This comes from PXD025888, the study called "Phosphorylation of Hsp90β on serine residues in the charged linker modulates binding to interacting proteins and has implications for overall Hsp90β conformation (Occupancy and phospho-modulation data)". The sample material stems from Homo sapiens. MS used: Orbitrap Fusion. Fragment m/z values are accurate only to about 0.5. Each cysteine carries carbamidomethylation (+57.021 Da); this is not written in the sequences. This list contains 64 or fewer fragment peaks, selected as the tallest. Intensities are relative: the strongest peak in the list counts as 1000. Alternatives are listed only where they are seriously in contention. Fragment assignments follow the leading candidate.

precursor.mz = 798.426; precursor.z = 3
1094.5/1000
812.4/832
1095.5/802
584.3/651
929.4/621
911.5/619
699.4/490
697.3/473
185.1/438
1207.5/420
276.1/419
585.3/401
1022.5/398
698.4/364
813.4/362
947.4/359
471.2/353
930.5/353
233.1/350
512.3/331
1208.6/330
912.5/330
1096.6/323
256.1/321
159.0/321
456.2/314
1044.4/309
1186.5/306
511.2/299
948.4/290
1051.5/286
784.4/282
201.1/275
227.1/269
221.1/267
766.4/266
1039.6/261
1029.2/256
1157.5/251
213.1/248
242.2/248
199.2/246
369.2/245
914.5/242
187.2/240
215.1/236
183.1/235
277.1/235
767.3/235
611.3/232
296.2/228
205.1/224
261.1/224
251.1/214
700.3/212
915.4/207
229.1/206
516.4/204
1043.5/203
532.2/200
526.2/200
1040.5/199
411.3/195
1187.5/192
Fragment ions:
a2: 159.0
y3++: 185.1
b2: 187.2
y2: 256.1
y3: 369.2
y4: 456.2
b4: 471.2
y5: 584.3
b6: 697.3
y6: 699.4
y6 isotope: 700.3
b7-H2O: 766.4
b7: 784.4
y7: 812.4
y7 isotope: 813.4
y8: 911.5
y8 isotope: 912.5
b8-H2O: 929.4
b8-H2O isotope: 930.5
b8: 947.4
y9: 1039.6
y9 isotope: 1040.5
b9: 1094.5
b9 isotope: 1095.5
y10: 1186.5
y10 isotope: 1187.5
b10: 1207.5
b10 isotope: 1208.6
Plausible peptides:
#1 DAFHIISYFLFQVLDQSLTK[Label:13C(6)15N(2)] [confident, 99%]
Modifications: a heavy SILAC label on K20 | Chemical formula: C108[13C]6H169N23[15N]2O31 | Intensity explained: 55% | Source protein: HAUS augmin-like complex subunit 6 (HAUS6, Q7Z4H7) | Position in protein: 52-71 | Protein's organism: Homo sapiens